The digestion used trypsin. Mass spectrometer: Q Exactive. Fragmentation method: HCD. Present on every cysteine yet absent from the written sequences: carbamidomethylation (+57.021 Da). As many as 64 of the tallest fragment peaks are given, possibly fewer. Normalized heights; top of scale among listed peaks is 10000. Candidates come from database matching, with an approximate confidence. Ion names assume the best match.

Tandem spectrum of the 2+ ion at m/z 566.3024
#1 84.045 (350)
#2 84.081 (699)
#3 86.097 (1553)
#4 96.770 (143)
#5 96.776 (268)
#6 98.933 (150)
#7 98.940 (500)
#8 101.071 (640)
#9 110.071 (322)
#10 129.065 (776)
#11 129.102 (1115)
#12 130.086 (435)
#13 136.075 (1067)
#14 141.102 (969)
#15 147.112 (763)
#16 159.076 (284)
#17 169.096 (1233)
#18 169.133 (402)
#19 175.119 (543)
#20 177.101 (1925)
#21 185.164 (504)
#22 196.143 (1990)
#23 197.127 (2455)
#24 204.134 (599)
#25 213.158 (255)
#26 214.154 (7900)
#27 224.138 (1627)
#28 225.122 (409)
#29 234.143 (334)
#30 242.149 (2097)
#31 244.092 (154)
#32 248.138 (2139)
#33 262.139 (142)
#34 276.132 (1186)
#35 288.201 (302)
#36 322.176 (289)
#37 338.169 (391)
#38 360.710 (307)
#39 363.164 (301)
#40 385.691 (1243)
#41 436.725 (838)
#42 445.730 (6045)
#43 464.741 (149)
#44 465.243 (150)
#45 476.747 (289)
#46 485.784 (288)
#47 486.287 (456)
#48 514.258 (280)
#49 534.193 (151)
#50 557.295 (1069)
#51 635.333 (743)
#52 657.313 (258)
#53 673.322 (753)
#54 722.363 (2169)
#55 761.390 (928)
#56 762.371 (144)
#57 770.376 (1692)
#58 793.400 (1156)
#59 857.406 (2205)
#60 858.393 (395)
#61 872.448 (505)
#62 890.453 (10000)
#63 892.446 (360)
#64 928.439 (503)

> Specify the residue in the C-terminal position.
Lysine, i.e. K.

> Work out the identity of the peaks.
147.112 is y1+, 234.143 is y2+, 635.333 is y7+, 722.363 is y8+, 793.400 is y9+, 890.453 is y10+, 445.730 is y10++, 242.149 is b2+, 129.102 is y1-H2O+, 130.086 is y1-NH3+, 872.448 is y10-H2O+, 436.725 is y10-H2O++, 224.138 is b2-H2O+, 225.122 is b2-NH3+, 322.176 is b3-NH3+, 101.071 is a1+, 214.154 is a2+, 557.295 is precursor-H2O++, 141.102 is int. PA-CO, 159.076 is int. AS, 169.096 is int. PA, 84.045 is imm Q-NH3, 84.081 is imm K-NH3, 86.097 is imm L/I

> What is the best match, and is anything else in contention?
QIPASGSGSLSK
Match confidence: firm, 99%
Runners-up: n/a

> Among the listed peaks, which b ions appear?
b2.

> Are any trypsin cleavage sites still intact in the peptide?
No, none.

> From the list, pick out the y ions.
y1, y2, y7, y8, y9 and y10.